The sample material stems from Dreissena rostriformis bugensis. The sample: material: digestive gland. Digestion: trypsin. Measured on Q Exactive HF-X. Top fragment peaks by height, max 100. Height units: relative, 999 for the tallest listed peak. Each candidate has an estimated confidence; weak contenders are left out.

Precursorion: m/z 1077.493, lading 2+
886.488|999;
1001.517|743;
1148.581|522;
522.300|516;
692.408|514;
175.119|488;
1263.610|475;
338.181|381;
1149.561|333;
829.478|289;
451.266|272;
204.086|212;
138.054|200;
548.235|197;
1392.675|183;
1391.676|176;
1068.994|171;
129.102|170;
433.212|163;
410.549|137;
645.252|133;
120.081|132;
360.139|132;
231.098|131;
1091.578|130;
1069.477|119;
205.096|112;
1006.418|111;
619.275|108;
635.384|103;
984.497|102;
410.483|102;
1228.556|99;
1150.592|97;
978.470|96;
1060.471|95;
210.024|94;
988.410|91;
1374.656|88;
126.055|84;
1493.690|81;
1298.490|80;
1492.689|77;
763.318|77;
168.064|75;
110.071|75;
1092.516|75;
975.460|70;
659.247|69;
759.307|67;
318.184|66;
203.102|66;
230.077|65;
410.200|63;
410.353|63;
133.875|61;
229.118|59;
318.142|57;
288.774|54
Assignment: FGLDDNTQDFN[Deamidated]GHGIALYR
Reliability: secure, 99%
Calculated monoisotopic mass: 2152.9814 Da | Matched intensity: 71% | Bonds covered: 17 of 18 | Order not shown by the fragments: F1-G2
Peak identities:
110.071: imm. H
120.081: imm. F
175.119: y1
205.096: b2
229.118: internal LD
230.077: internal DN
318.184: b3
338.181: y2
433.212: b4
451.266: y3
522.300: y4
548.235: b5
635.384: y5
645.252: b6-NH3
692.408: y6
763.318: b7
829.478: y7
886.488: y8
975.460: y17++
984.497: y9-NH3
988.410: b9-H2O
1001.517: y9
1006.418: b9
1068.994: parent-NH3++
1148.581: y10
1263.610: y11
1374.656: y12-NH3
1391.676: y12
1392.675: y12 13C
1492.689: y13
1493.690: y13 13C